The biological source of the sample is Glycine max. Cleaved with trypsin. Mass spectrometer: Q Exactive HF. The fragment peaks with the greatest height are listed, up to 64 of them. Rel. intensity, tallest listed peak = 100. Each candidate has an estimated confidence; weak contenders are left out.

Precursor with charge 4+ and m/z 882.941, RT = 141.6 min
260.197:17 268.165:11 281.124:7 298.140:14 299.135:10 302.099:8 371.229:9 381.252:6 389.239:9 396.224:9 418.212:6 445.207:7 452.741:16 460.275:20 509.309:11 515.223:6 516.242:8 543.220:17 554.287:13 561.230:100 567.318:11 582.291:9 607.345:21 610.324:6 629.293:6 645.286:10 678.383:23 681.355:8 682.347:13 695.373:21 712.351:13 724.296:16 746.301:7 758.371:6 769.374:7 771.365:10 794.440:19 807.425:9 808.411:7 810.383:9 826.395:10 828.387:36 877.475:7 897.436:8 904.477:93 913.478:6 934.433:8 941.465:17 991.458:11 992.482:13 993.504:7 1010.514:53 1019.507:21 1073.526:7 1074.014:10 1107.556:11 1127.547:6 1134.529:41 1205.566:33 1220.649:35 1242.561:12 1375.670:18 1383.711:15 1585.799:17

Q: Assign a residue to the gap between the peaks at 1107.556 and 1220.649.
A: The distance between the peaks is 113.093, which fits the residue mass of leucine or isoleucine (L/I), 113.084.

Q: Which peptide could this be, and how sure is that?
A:
* IAGGPLGEVTDPIYPGGSFDPLGLADDPEAFAELK (confident)

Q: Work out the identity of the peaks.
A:
m/z 260.197: y2+
m/z 268.165: internal-GPL
m/z 298.140: internal-PEA
m/z 299.135: internal-PGGS
m/z 302.099: internal-ADD
m/z 371.229: y3-H2O+
m/z 381.252: internal-PLGL
m/z 389.239: y3+
m/z 396.224: b5+
m/z 445.207: internal-PEAF
m/z 452.741: y8++
m/z 460.275: y4+
m/z 509.309: b6+
m/z 516.242: internal-PEAFA
m/z 561.230: internal-PGGSFD
m/z 567.318: internal-PLGLAD
m/z 607.345: y5+
m/z 645.286: internal-PEAFAE
m/z 678.383: y6+
m/z 695.373: b8+
m/z 794.440: b9+
m/z 807.425: y7+
m/z 877.475: b10-H2O+
m/z 904.477: y8+
m/z 1010.514: b11+
m/z 1019.507: y9+
m/z 1073.526: y21++
m/z 1107.556: b12+
m/z 1134.529: y10+
m/z 1205.566: y11+
m/z 1220.649: b13+
m/z 1375.670: y13+
m/z 1383.711: b14+
m/z 1585.799: y15+

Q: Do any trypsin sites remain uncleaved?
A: Missed sites: 0.